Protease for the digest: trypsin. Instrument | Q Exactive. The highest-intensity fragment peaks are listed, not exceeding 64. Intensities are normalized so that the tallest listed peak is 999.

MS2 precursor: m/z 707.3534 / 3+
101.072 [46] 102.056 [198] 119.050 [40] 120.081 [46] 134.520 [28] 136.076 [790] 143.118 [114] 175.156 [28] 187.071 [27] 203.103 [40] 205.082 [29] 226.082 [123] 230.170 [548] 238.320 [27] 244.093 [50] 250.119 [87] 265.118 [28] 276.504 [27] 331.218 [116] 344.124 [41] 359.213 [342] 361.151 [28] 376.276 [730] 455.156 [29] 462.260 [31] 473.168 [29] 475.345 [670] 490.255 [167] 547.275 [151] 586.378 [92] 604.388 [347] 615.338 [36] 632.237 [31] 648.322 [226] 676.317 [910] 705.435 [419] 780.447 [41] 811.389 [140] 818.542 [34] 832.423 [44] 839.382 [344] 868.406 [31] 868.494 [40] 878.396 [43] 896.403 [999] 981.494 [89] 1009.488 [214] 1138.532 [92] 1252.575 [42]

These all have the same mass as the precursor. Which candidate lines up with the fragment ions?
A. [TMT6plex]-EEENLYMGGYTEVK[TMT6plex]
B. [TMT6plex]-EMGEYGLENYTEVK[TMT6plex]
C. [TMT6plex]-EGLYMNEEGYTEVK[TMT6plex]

The answer is [TMT6plex]-EMGEYGLENYTEVK[TMT6plex], option B.

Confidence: very high, 99%
Assigned peaks: 896.403 = b6, 676.317 = b4, 136.076 = imm(Y), 376.276 = y1, 475.345 = y2, 230.170 = tag ion, 705.435 = y4, 604.388 = y3, 839.382 = b5, 359.213 = b1, 648.322 = a4, 1009.488 = b7, 102.056 = imm(E), 490.255 = b2, 547.275 = b3, 811.389 = a5, 226.082 = EN-H2O internal, 331.218 = a1, 1138.532 = b8, 586.378 = y3-H2O, 981.494 = a7, 244.093 = EN internal, 878.396 = b6-H2O, 1252.575 = b9, 868.494 = y5, 868.406 = a6, 462.260 = a2, 265.118 = YT internal, 187.071 = GE internal